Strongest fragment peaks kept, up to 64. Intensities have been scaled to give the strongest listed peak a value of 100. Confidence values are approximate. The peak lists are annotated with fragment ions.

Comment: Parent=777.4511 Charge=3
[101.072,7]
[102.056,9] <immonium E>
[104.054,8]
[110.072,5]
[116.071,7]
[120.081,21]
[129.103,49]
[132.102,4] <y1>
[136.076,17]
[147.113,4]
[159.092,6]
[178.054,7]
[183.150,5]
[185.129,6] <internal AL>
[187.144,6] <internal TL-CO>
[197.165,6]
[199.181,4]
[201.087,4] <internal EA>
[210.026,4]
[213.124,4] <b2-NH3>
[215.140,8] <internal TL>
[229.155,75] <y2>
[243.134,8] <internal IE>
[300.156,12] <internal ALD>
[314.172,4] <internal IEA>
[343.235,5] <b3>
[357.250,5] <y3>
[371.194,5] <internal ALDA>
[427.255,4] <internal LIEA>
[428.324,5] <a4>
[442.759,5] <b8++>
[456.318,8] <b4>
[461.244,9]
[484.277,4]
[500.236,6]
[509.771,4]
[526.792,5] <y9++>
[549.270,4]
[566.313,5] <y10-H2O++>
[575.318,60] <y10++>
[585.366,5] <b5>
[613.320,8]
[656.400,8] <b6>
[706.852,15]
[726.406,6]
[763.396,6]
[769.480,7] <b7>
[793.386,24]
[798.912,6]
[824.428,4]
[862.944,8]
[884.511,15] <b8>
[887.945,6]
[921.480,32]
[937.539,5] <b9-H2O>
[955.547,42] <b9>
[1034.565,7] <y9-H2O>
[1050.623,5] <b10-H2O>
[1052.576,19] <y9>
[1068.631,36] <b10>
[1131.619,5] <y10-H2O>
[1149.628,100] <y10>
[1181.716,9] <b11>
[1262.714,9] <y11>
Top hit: KTLIEALDAIIPPERPTDKPL (0.99)
Calculated monoisotopic mass: 2329.3257 Da; Matched intensity: 64%; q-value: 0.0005; Precursor neutral mass: 2329.331 Da; Cleavage: one end was not made by the enzyme; Order taken from the database: K1-L3, P13-D18

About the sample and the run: Sample species: Macrostomum lignano. Sample conditions: strain: DV1; material: tail tissue; extract: deglycosylated. The proteins had been digested by Lys-N. The peptide ions were fragmented by HCD; the mass spectrometer was Q Exactive.